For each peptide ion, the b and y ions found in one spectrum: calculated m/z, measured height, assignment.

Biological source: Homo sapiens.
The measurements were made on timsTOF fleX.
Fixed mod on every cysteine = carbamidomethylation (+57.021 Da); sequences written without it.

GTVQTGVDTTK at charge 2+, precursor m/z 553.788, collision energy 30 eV
[849.4312, 5] (y8)
[859.4156, 9] (b9)
[948.4996, 100] (y9)
[960.4633, 3] (b10)
[1049.5474, 8] (y10)

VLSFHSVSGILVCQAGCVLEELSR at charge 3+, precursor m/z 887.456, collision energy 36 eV
[828.4323, 43] (b16 2+)
[845.4727, 79] (y7)
[908.4476, 51] (b17 2+)
[914.4730, 83] (b9)
[945.9742, 44] (y17 2+)
[957.9819, 16] (b18 2+)
[1005.5034, 30] (y8)
[1014.5239, 46] (b19 2+)
[1027.5571, 100] (b10)
[1062.5248, 60] (y9)
[1107.5540, 16] (y20 2+)
[1133.5619, 14] (y10)
[1140.6411, 39] (b11)

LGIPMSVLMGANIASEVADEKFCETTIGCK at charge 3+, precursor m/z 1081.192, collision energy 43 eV
[808.3869, 10] (y7)
[811.4746, 29] (b8)
[829.3817, 21] (y14 2+)
[893.9030, 44] (y15 2+)
[937.4189, 25] (y16 2+)
[942.5151, 100] (b9)
[968.4176, 31] (y8)
[972.9375, 34] (y17 2+)
[999.5366, 10] (b10)
[1029.4795, 46] (y18 2+)
[1070.5737, 45] (b11)
[1086.5010, 33] (y19 2+)
[1115.4860, 5] (y9)
[1122.0195, 25] (y20 2+)
[1150.5303, 39] (y21 2+)
[1216.0505, 40] (y22 2+)
[1217.5944, 47] (b23 2+)

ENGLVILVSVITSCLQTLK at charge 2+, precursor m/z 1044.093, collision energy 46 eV
[925.5353, 100] (b9)
[950.4976, 62] (y8)
[1063.5817, 36] (y9)
[1137.6877, 86] (b11)
[1162.6500, 73] (y10)

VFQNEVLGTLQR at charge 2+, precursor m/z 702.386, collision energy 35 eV
[717.3566, 35] (b6)
[887.4622, 59] (b8)
[915.5258, 55] (y8)
[988.5098, 55] (b9)
[1029.5687, 19] (y9)
[1157.6273, 100] (y10)